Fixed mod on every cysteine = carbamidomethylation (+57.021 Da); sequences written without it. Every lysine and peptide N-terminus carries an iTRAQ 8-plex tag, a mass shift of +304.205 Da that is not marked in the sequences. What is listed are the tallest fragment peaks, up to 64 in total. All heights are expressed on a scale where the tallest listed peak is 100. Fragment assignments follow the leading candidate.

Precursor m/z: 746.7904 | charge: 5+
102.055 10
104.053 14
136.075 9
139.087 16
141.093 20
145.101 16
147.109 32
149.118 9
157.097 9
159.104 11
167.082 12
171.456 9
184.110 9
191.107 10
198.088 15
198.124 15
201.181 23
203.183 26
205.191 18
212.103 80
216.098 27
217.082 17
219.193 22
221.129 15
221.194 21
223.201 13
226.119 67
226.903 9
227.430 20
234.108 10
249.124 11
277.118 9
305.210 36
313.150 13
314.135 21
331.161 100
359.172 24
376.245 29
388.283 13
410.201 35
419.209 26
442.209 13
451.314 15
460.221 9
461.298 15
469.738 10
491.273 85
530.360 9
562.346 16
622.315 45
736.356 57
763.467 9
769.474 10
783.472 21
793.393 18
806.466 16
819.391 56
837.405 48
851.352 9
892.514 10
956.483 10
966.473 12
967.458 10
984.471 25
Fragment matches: imm. E 102.055, imm. M 104.053, int PQ-28 198.124, int PN 212.103, y(2)-18 216.098, y(2)-17 217.082, int TF-28 221.129, int PQ 226.119, y(2) 234.108, int TF 249.124, int FE 277.118, whole tag 305.210, y(3)-18 313.150, y(3)-17 314.135, y(3) 331.161, int FPN 359.172, b(1) 376.245, b(2) 491.273, int PK 530.360, int EK 562.346, b(3) 622.315, b(4) 736.356, y(4) 763.467, int PKFE 806.466, b(5)-18 819.391, b(5) 837.405, y(5) 892.514, a(6) 956.483, b(6)-18 966.473, b(6)-17 967.458, b(6) 984.471
Assignment: ADMNTFPNFTFEDPKFEVVEKPQS
ID confidence: probable, 90%
Modified residues: only the fixed ones; Mass error: -0.2 ppm; Intensity explained: 64%; Bond coverage: 10 of 23; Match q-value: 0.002; Neutral mass: 3728.916 Da; Order taken from the database: P7-V19, Q23-S24

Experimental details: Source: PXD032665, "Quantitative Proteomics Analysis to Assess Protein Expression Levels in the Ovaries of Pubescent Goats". Biological source: Capra hircus. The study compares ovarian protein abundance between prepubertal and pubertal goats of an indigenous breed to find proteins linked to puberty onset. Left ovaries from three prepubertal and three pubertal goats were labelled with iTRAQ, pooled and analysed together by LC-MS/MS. Recorded for this sample: strain: Anhui white goat; material: ovary; itraq mix: prepubertal and pubertal ovaries. Proteins were digested with trypsin. MS used: Q Exactive HF.